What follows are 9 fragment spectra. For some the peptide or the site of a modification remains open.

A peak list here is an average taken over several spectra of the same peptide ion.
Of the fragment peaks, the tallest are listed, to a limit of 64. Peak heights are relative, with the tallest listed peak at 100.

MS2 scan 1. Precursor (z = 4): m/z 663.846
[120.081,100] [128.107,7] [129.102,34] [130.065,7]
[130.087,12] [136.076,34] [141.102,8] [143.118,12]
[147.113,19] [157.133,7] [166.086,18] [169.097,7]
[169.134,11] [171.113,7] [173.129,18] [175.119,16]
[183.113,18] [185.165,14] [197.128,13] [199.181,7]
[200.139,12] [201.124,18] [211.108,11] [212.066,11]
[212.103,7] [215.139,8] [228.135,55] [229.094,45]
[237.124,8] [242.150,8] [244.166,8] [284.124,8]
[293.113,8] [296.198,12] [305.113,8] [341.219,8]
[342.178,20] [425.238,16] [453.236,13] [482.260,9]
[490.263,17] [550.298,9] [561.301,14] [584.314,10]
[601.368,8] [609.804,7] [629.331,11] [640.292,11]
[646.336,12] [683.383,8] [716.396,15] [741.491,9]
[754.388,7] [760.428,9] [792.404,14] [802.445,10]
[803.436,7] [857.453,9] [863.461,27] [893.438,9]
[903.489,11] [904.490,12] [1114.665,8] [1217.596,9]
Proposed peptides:
- NNIPVIAQ(deam)HTGADSASVIFDAIQAAK 90%
Modifications: deamidation on Q8; Bonds covered: 6 of 25; From protein: Signal recognition particle receptor FtsY (ftsY, P10121)
Fragment annotation:
m/z 120.081: Imm-F
m/z 129.102: y1-H2O
m/z 130.087: y1-NH3
m/z 147.113: y1
m/z 200.139: y2-H2O
m/z 201.124: y2-NH3
m/z 212.066: b2-NH3
m/z 229.094: b2
m/z 342.178: b3
m/z 601.368: y6
m/z 716.396: y7
m/z 863.461: y8

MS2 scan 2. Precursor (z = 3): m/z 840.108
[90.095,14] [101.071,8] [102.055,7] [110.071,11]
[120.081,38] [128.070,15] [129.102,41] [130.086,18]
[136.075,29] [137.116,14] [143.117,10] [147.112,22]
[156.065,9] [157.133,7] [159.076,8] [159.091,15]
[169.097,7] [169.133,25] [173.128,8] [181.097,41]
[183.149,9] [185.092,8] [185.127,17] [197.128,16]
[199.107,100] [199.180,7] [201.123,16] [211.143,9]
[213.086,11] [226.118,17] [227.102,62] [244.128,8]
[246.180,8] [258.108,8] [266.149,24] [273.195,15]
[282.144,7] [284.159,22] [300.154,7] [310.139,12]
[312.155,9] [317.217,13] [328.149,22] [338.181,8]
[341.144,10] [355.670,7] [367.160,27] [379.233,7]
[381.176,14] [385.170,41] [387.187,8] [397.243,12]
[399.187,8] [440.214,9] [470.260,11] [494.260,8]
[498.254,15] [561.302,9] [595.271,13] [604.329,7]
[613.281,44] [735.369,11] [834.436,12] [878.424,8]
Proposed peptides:
- DATGIDPVS(ac)LIAFDKVVMTADAVK 90%
Modifications: acetylation on S9; Bonds covered: 6 of 23; From protein: Large ribosomal subunit protein uL4 (rplD, P60723)
Fragment annotation:
m/z 120.081: Imm-F
m/z 129.102: y1-H2O
m/z 130.086: y1-NH3
m/z 147.112: y1
m/z 159.076: a2
m/z 246.180: y2
m/z 317.217: y3
m/z 440.214: b5-H2O
m/z 604.329: y6
m/z 735.369: y7
m/z 834.436: y8

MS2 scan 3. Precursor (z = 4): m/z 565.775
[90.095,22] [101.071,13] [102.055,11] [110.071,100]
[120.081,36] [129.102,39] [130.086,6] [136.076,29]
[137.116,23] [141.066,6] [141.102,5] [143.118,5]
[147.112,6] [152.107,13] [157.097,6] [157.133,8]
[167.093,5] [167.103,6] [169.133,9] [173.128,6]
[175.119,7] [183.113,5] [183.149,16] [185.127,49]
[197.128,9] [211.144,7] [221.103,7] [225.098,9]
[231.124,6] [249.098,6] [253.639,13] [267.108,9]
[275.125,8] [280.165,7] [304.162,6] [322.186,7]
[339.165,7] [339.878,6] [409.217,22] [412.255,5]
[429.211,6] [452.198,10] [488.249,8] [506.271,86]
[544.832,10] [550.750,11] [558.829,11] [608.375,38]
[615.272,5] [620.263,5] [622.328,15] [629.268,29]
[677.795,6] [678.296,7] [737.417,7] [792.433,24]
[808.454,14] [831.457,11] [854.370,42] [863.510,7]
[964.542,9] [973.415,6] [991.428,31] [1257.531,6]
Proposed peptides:
- FR(+10)DYFDHHEPLSTVPSHR(+10) 99%
Modifications: a heavy SILAC label on R2 and a heavy SILAC label on R18; Bonds covered: 9 of 17; From protein: Protein YhgF (yhgF, P46837)
Fragment annotation:
m/z 102.055: Imm-E
m/z 110.071: Imm-H
m/z 120.081: Imm-F
m/z 136.076: Imm-Y
m/z 169.133: int VP-CO
m/z 183.149: int PL-CO
m/z 185.127: y1
m/z 197.128: int VP
m/z 211.144: int PL
m/z 225.098: int SH
m/z 249.098: int HE-H2O
m/z 253.639: y4 2+
m/z 267.108: int HE
m/z 275.125: int HH
m/z 322.186: y2
m/z 409.217: y3
m/z 429.211: b3
m/z 452.198: b10 3+
m/z 506.271: y4
m/z 620.263: b9-H2O 2+
m/z 629.268: b9 2+
m/z 677.795: b10 2+
m/z 678.296: b10 2+ isotope
m/z 854.370: b6
m/z 973.415: b7-H2O
m/z 991.428: b7
m/z 1257.531: b9

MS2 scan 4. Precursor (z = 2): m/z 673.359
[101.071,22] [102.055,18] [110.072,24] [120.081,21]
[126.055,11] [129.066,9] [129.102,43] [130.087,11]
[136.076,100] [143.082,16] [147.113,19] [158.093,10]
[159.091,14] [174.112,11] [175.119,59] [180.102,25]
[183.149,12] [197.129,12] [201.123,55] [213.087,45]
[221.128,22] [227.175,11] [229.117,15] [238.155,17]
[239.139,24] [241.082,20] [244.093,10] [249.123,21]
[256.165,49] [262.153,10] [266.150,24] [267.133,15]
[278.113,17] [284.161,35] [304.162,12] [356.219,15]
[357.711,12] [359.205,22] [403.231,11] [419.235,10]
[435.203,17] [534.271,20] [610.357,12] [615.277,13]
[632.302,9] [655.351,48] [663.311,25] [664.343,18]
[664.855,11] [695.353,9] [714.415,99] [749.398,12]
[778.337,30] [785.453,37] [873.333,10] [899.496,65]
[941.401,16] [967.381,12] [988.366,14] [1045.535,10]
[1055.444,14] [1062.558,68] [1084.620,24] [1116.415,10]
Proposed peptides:
- (ac)-QLYNAPTIVER 99%
Modifications: acetylation on the N-terminus; Bonds covered: 7 of 10; From protein: CTP synthase (pyrG, P0A7E5)
Fragment annotation:
m/z 101.071: Imm-Q
m/z 102.055: Imm-E
m/z 136.076: Imm-Y
m/z 143.082: a1
m/z 158.093: y1-NH3
m/z 175.119: y1
m/z 201.123: int VE-CO
m/z 229.117: int VE
m/z 256.165: a2
m/z 266.150: b2-H2O
m/z 267.133: b2-NH3
m/z 278.113: int YN
m/z 284.161: b2
m/z 304.162: y2
m/z 357.711: y6 2+
m/z 403.231: y3
m/z 615.277: b5-NH3
m/z 632.302: b5
m/z 714.415: y6
m/z 785.453: y7
m/z 899.496: y8
m/z 1045.535: y9-NH3
m/z 1062.558: y9

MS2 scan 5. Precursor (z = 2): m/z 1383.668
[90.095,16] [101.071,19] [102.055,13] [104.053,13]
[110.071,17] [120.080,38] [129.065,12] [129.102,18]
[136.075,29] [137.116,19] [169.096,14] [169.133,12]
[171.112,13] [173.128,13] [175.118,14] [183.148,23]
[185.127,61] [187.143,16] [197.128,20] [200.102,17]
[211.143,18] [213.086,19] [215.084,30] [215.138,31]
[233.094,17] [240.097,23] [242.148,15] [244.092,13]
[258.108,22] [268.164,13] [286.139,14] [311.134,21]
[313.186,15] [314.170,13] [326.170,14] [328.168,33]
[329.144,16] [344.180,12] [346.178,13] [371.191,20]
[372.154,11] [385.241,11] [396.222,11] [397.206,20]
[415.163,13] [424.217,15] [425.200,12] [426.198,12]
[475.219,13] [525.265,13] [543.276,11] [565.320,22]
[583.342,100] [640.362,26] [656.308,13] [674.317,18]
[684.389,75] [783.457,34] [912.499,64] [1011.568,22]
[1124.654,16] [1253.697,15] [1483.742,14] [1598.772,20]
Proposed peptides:
- MTLEQALEF(deam)IDDDELVEVTPTSIR(cit) 50%
- MTLEQ(deam)ALEF(deam)IDDDELVEVTPTSIR 10%
- something else 40%
Fragment annotation (top candidate):
m/z 101.071: Imm-Q
m/z 102.055: Imm-E
m/z 104.053: Imm-M
m/z 120.080: Imm-F
m/z 215.084: b2-H2O
m/z 233.094: b2
m/z 328.168: b3-H2O
m/z 346.178: b3
m/z 475.219: b4
m/z 656.308: b6-H2O
m/z 674.317: b6

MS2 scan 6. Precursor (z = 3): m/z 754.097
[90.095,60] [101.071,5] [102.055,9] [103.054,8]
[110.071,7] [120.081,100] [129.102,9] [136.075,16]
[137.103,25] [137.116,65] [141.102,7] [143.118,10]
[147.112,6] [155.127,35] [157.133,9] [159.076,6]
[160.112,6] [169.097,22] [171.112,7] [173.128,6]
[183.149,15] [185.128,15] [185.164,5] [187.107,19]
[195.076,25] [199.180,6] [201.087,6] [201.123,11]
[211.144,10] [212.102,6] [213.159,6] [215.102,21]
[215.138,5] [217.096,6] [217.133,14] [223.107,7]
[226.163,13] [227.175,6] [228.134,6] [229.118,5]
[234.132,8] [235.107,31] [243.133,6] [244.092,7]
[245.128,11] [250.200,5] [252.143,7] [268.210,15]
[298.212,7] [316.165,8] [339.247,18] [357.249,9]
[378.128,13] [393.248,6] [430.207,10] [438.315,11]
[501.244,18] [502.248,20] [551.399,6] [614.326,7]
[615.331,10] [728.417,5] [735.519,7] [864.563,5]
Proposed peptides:
- VDFDADK(+8)LKENLEALLVALK(+8) 90%
Modifications: a heavy SILAC label on K7 and a heavy SILAC label on K20; Bonds covered: 8 of 19; From protein: Large ribosomal subunit protein uL1 (rplA, P0A7L0)
Fragment annotation:
m/z 102.055: Imm-E
m/z 120.081: Imm-F
m/z 137.116: y1-H2O
m/z 155.127: y1
m/z 187.107: a2
m/z 215.102: b2
m/z 250.200: y2-H2O
m/z 268.210: y2
m/z 298.212: int ALL
m/z 339.247: y3
m/z 378.128: int DFD
m/z 438.315: y4
m/z 551.399: y5
m/z 735.519: y7
m/z 864.563: y8

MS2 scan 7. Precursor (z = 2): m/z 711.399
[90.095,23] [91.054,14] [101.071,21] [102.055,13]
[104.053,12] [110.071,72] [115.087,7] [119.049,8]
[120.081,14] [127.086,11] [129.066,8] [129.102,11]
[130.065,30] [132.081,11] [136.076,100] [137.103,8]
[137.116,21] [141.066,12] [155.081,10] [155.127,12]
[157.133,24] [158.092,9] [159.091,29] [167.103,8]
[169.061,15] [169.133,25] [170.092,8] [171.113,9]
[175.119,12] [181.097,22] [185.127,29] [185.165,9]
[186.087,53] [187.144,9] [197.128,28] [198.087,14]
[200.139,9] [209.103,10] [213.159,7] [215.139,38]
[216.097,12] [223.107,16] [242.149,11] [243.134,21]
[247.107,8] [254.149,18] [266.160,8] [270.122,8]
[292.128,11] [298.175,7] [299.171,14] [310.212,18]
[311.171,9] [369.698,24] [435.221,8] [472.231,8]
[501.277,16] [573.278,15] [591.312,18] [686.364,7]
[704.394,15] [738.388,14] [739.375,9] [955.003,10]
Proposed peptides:
- ANLQPVLITGMEK(+8) 90%
Modifications: a heavy SILAC label on K13; Bonds covered: 6 of 12; From protein: Thioredoxin reductase (trxB, P0A9P4)
Fragment annotation:
m/z 101.071: Imm-Q
m/z 102.055: Imm-E
m/z 104.053: Imm-M
m/z 137.116: y1-H2O
m/z 155.127: y1
m/z 158.092: a2
m/z 169.061: b2-NH3
m/z 186.087: b2
m/z 266.160: y2-H2O
m/z 299.171: b3
m/z 472.231: y4
m/z 573.278: y5
m/z 686.364: y6

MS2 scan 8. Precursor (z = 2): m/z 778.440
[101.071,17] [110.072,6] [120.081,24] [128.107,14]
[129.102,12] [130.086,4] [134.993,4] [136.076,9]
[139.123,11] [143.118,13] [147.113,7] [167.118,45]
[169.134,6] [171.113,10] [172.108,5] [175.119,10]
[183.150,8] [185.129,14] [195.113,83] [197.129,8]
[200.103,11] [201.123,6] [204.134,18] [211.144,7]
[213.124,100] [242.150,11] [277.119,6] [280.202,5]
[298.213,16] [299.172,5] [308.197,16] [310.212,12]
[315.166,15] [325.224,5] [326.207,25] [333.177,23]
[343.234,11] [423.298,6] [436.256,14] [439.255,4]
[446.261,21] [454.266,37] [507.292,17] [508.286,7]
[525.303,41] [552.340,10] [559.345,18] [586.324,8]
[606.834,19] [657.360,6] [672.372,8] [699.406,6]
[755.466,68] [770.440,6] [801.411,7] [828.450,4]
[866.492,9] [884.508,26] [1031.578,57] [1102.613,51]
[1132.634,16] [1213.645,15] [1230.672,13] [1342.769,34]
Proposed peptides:
- (ac)-LGIQAFEPVLIEGK 99%
Modifications: acetylation on the N-terminus; Bonds covered: 11 of 13; From protein: DNA-directed RNA polymerase subunit beta' (rpoC, P0A8T7)
Fragment annotation:
m/z 101.071: Imm-Q
m/z 120.081: Imm-F
m/z 128.107: a1
m/z 129.102: y1-H2O
m/z 130.086: y1-NH3
m/z 143.118: int GI-CO
m/z 147.113: y1
m/z 169.134: int PV-CO
m/z 171.113: int GI
m/z 172.108: int QA-CO
m/z 185.129: a2
m/z 195.113: b2-H2O
m/z 197.129: int PV
m/z 200.103: int QA
m/z 204.134: y2
m/z 213.124: b2
m/z 242.150: int IQ
m/z 277.119: int FE
m/z 298.213: a3
m/z 299.172: int GIQ
m/z 308.197: b3-H2O
m/z 310.212: int PVL
m/z 315.166: y3-H2O
m/z 326.207: b3
m/z 333.177: y3
m/z 423.298: int PVLI
m/z 436.256: b4-H2O
m/z 439.255: int EPVL
m/z 446.261: y4
m/z 454.266: b4
m/z 507.292: b5-H2O
m/z 525.303: b5
m/z 552.340: int PVLIE
m/z 559.345: y5
m/z 606.834: y11-H2O 2+
m/z 672.372: b6
m/z 755.466: y7
m/z 801.411: b7
m/z 866.492: y8-H2O
m/z 884.508: y8
m/z 1031.578: y9
m/z 1102.613: y10
m/z 1213.645: y11-NH3
m/z 1230.672: y11

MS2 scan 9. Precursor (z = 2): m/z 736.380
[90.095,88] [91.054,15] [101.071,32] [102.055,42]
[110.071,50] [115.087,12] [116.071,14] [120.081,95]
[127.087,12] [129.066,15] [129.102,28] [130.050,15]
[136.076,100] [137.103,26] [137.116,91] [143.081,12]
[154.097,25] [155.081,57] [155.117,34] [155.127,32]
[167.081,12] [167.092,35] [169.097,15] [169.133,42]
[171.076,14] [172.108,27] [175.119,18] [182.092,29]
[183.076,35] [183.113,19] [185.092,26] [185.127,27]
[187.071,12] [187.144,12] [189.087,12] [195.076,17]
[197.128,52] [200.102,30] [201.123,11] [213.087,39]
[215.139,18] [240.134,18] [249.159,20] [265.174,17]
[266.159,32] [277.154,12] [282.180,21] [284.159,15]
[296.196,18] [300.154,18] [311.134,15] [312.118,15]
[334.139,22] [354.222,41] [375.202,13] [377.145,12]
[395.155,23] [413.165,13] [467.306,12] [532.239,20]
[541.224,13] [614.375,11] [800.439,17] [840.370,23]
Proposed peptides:
- QAETEIADFIAQK(+8) 99%
Modifications: a heavy SILAC label on K13; Bonds covered: 6 of 12; From protein: Protein GnsA (gnsA, P0AC92)
Fragment annotation:
m/z 101.071: a1
m/z 102.055: Imm-E
m/z 120.081: Imm-F
m/z 137.116: y1-H2O
m/z 155.127: y1
m/z 172.108: a2
m/z 182.092: b2-H2O
m/z 183.076: b2-NH3
m/z 200.102: b2
m/z 265.174: y2-H2O
m/z 266.159: y2-NH3
m/z 300.154: int IAD
m/z 311.134: b3-H2O
m/z 312.118: b3-NH3
m/z 334.139: int ADF
m/z 354.222: y3
m/z 413.165: b4-NH3
m/z 467.306: y4
m/z 541.224: b5-H2O
m/z 614.375: y5
m/z 800.439: y7
m/z 840.370: b8-H2O

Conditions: Sample origin: Escherichia coli. Note that fragmentation was by HCD.